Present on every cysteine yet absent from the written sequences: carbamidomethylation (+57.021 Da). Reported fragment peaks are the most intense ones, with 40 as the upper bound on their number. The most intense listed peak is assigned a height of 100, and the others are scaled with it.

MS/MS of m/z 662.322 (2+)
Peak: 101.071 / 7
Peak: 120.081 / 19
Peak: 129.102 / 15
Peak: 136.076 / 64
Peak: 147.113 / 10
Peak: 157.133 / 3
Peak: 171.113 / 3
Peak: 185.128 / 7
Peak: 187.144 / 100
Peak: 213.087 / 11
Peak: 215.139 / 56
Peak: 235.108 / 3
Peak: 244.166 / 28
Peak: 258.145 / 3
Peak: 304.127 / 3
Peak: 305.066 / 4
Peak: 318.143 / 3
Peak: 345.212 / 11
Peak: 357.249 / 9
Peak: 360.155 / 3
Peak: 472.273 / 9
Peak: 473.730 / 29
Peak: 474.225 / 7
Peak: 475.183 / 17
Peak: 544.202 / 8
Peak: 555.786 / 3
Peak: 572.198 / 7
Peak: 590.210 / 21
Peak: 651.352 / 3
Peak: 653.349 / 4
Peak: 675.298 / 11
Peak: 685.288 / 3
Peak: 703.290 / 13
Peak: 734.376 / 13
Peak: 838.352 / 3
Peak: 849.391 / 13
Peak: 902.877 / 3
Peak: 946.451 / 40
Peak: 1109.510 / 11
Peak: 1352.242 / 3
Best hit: TLYPDFDDLPK (firm, 99%)
Mods: none; Elemental formula: C62H90N12O20; Share of listed intensity explained: 83%; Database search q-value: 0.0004; Protein's organism: Sordaria macrospora; Neutral mass: 1322.629 Da; Order not fixed by the main ion series: T1-L2, F6-D7
Assignments:
mz,ion
120.08,immonium F
129.10,y1-H2O
136.08,immonium Y
147.11,y1
187.14,a2
213.09,int. PD
215.14,b2
244.17,y2
357.25,y3
360.16,int. PDF
472.27,y4
473.73,y8 2+
475.18,int. PDFD
590.21,int. PDFDD
703.29,int. PDFDDL
734.38,y6
849.39,y7
946.45,y8
1109.51,y9

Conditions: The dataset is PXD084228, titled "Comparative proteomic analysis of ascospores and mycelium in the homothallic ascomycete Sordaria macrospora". The sample was taken from Sordaria macrospora. Recorded for this sample: genotype: wild type; medium: SWG medium. The proteins were cleaved with trypsin. The mass spectrometer used was Q Exactive HF, with HCD as the fragmentation method.